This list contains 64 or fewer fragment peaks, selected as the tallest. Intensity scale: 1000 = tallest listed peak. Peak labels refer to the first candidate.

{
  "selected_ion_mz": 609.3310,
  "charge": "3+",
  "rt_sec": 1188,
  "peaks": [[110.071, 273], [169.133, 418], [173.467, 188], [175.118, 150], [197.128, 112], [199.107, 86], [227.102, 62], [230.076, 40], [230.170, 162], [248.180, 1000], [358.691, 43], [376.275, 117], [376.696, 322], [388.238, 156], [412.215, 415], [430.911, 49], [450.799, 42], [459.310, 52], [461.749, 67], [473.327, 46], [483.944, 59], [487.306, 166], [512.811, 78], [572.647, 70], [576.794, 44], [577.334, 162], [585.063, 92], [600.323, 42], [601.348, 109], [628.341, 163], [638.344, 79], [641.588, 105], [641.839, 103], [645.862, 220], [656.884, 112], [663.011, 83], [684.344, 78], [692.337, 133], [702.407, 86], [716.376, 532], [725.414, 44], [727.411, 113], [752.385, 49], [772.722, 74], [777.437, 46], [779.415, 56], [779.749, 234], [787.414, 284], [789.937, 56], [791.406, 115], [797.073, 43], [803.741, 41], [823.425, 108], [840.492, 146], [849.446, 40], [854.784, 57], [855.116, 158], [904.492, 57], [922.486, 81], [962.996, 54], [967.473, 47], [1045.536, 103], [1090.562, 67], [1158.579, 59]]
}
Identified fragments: 175.118 [y1], 692.337 [y6], 791.406 [y7], 904.492 [y8], 638.344 [b4], 752.385 [b5], 376.696 [b5++], 823.425 [b6], 412.215 [b6++], 922.486 [b7], 461.749 [b7++], 628.341 [y6-CH4SO], 727.411 [y7-CH4SO], 840.492 [y8-CH4SO], 110.071 [Imm-H], 230.170 [intact tag]
First choice: [+229.1629]-HDGVNAVLVGEAIM[+15.9949]R
Confidence: confident, 99%
Chemical formula: C75[13C]4H133N22[15N]O24S; Precursor error: -0.4 ppm; Bonds covered: 7 of 14; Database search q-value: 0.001; Organism: Chaetomium thermophilum

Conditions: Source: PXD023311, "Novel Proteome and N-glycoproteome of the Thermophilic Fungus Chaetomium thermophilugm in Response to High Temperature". Source organism: Thermochaetoides thermophila. Experimental condition: strain: CGMCC 3.17990; material: mycelium; medium: CCM medium; time: 3 days growth; temperature: 30, 50 and 55 °C mixed in one TMT set; fraction: 3. The proteins were cleaved with trypsin. How were the spectra acquired? On Q Exactive Plus, using HCD.